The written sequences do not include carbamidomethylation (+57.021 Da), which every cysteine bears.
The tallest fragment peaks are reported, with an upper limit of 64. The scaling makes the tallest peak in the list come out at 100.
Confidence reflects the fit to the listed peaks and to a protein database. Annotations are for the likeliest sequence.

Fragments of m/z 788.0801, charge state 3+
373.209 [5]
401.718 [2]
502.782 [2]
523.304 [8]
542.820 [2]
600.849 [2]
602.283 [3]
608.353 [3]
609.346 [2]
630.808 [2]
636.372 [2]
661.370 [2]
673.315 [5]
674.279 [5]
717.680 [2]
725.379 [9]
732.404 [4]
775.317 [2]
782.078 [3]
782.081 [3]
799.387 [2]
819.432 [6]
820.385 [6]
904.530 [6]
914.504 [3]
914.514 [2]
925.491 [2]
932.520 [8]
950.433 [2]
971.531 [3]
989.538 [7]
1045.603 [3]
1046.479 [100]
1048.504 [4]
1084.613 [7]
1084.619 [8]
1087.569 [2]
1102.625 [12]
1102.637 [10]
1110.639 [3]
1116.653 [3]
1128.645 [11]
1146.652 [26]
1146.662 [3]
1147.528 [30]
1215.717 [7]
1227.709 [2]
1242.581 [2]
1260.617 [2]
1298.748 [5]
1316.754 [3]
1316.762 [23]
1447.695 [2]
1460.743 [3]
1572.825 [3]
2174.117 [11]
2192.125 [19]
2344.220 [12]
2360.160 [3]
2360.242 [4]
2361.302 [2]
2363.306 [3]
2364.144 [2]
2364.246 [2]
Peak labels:
- y3, 373.209
- y5, 602.283
- y6, 673.315
- y7, 820.385
- y9, 1046.479
- y10, 1147.528
- y11, 1260.617
- y11^2, 630.808
- y13, 1460.743
- y20, 2192.125
- b10, 989.538
- b11, 1102.625
- b12, 1215.717
- b12^2, 608.353
- b13, 1316.754
- y20-H2O, 2174.117
- y20-H2O^2, 1087.569
- b10-H2O, 971.531
- b11-H2O, 1084.613
- b11-H2O^2, 542.820
- b13-H2O, 1298.748
- precursor-H2O^3, 782.078
- internal PLAEHL, 661.370
- internal PEFAND, 674.279
Ranking:
1) AVPLAEHLASILTPEFANDPEK: highly likely, 90%
PTMs: none; Precursor error: -1.3 ppm; Share of listed intensity explained: 55%; Backbone bonds with an ion: 10 of 21; Observed mass: 2361.218 Da

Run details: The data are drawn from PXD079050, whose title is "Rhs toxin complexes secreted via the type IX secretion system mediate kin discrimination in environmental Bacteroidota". The sample was sourced from Chryseobacterium nematophagum. Recorded for this sample: material: culture supernatant (secreted proteins); time: overnight culture; extract: TCA precipitation. Digestion of the proteins employed trypsin. The measurements were made on timsTOF HT.